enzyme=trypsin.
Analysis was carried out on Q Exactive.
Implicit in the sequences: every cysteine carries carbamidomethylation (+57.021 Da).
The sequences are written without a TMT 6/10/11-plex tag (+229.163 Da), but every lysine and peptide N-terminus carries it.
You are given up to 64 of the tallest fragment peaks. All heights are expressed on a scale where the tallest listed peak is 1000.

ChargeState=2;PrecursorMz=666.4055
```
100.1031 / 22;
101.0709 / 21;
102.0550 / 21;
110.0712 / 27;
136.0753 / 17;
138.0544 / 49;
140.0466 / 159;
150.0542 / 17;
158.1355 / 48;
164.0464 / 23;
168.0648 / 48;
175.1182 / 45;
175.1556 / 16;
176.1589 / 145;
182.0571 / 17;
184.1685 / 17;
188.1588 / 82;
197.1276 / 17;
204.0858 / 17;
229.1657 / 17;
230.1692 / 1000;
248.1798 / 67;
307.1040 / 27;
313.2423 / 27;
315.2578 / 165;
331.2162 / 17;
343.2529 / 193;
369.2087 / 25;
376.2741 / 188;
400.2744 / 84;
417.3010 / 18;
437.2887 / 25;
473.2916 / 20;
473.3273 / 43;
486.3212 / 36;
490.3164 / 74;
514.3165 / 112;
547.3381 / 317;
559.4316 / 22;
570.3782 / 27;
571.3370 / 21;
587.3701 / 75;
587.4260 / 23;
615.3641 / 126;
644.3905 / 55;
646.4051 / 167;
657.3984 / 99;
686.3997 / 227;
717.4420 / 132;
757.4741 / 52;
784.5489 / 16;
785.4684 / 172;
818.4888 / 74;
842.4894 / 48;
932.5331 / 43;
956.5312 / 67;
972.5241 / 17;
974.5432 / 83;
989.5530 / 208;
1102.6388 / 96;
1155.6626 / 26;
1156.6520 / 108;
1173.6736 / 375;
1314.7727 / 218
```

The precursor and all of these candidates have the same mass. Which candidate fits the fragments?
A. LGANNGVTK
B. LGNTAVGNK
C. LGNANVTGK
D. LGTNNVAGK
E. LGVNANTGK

B, peptide LGNTAVGNK. Looking at matched b and y ions, we get 6 for A, 16 for B, 8 for C, 8 for D and 6 for E.

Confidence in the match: firm, 99%
Annotated peaks: 376.27 y1 +K; 490.32 y2 +N; 547.34 y3 +G; 646.41 y4 +V; 717.44 y5 +A; 818.49 y6 +T; 932.53 y7 +N; 989.55 y8 +G; 343.25 b1 +L; 400.27 b2 +G; 514.32 b3 +N; 615.36 b4 +T; 686.40 b5 +A; 785.47 b6 +V; 842.49 b7 +G; 956.53 b8 +N; 473.29 y2-NH3; 972.52 y8-NH3; 315.26 a1; 486.32 a3; 587.37 a4; 757.47 a6; 657.40 p-H2O^2+; 230.17 cleaved tag